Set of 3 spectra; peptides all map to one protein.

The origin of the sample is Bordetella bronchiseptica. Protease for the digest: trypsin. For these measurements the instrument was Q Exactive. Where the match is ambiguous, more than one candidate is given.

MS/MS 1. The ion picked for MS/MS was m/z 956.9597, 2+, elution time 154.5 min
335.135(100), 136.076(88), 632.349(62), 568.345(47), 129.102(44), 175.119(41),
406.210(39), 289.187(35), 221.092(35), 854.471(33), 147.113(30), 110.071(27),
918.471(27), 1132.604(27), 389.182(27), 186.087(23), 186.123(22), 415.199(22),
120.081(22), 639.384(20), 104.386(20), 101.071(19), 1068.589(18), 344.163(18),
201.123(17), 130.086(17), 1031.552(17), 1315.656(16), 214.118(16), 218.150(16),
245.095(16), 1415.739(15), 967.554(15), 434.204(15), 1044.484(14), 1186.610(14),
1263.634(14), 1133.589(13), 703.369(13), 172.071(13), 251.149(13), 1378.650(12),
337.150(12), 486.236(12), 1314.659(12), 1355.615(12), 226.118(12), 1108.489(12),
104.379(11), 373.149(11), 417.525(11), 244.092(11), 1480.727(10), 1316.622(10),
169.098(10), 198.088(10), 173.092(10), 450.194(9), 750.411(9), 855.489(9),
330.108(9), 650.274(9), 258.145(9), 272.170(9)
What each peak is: 101.07 -> imm Q, 129.10 -> y1-H2O, 130.09 -> y1-NH3, 136.08 -> imm Y, 147.11 -> y1, 201.12 -> y2-NH3, 218.15 -> y2, 221.09 -> b2, 289.19 -> y3, 335.14 -> b3, 344.16 -> internal PM[Oxidation]V, 406.21 -> a4, 415.20 -> internal APM[Oxidation]V, 434.20 -> b4, 486.24 -> internal PM[Oxidation]VAA, 568.35 -> y6-CH4SO, 632.35 -> y6, 639.38 -> y7-CH4SO, 650.27 -> b6, 854.47 -> y9-CH4SO, 918.47 -> y9, 967.55 -> y10-CH4SO, 1031.55 -> y10, 1132.60 -> y11, 1263.63 -> y12
Potential peptides: {"YGNVTDMTLSQAPM[Oxidation]VAAK": 0.99}

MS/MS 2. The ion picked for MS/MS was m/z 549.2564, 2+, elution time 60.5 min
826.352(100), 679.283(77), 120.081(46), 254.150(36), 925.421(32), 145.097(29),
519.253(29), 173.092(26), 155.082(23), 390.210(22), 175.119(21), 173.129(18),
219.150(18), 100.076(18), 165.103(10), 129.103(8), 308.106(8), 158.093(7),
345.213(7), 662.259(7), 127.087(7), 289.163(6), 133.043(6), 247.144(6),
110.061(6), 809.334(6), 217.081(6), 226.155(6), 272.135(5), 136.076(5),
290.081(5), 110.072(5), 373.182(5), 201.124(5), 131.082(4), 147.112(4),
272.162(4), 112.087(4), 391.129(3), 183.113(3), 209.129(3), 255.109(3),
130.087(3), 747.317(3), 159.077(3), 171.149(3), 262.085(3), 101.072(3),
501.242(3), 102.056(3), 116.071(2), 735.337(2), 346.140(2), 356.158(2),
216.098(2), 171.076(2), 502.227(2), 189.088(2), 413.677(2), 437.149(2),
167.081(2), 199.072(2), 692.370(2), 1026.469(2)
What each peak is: 102.06 -> imm E, 112.09 -> imm R-NH3, 120.08 -> imm F, 133.04 -> imm C(cam), 145.10 -> a2, 155.08 -> b2-H2O, 158.09 -> y1-NH3, 173.09 -> b2, 173.13 -> internal TV-CO, 175.12 -> y1, 183.11 -> internal TV-H2O, 201.12 -> internal TV, 216.10 -> internal TN, 219.15 -> internal VF-CO, 247.14 -> internal VF, 254.15 -> b3-H2O, 262.09 -> internal C[Carbamidomethyl]E-CO, 272.14 -> y2-NH3, 272.16 -> b3, 289.16 -> y2, 290.08 -> internal C[Carbamidomethyl]E, 308.11 -> internal FC[Carbamidomethyl], 373.18 -> y3-NH3, 390.21 -> y3, 391.13 -> internal C[Carbamidomethyl]ET, 413.68 -> y6++, 437.15 -> internal FC[Carbamidomethyl]E, 501.24 -> y4-H2O, 502.23 -> y4-NH3, 519.25 -> y4, 662.26 -> y5-NH3, 679.28 -> y5, 826.35 -> y6, 925.42 -> y7, 1026.47 -> y8
Potential peptides: {"ATVFC[Carbamidomethyl]ETNR": 0.99}

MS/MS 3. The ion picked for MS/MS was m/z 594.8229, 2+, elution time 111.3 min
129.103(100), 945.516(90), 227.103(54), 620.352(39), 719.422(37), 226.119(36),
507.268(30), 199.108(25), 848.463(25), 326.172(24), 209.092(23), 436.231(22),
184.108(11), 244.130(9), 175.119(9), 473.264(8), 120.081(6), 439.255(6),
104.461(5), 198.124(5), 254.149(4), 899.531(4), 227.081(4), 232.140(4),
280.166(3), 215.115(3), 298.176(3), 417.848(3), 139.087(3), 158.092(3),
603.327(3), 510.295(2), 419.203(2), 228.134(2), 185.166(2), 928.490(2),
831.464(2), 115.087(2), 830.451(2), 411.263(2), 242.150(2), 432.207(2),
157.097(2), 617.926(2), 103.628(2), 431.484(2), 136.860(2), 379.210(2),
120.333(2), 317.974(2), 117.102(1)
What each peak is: 120.08 -> imm F, 158.09 -> y1-NH3, 175.12 -> y1, 215.12 -> y2-NH3, 226.12 -> b2-H2O, 227.10 -> b2-NH3, 232.14 -> y2, 242.15 -> internal LAG, 244.13 -> b2, 326.17 -> internal PEV, 379.21 -> y3, 419.20 -> y4-NH3, 436.23 -> y4, 439.26 -> internal PEVL, 473.26 -> y9++, 507.27 -> y5, 510.30 -> internal PEVLA, 603.33 -> y6-NH3, 620.35 -> y6, 719.42 -> y7, 830.45 -> y8-H2O, 848.46 -> y8, 928.49 -> y9-NH3, 945.52 -> y9
Potential peptides: {"DKPEVLAGFGR": 0.99}

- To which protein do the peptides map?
  NMT1/THI5-like protein (L490_0930, A0ABR4RGM3).

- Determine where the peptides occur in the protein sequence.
  YGNVTDMTLSQAPMVAAK (34-51), DKPEVLAGFGR (229-239), ATVFCETNR (244-252).

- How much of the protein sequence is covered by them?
  Coverage = 38/358 residues = 11%.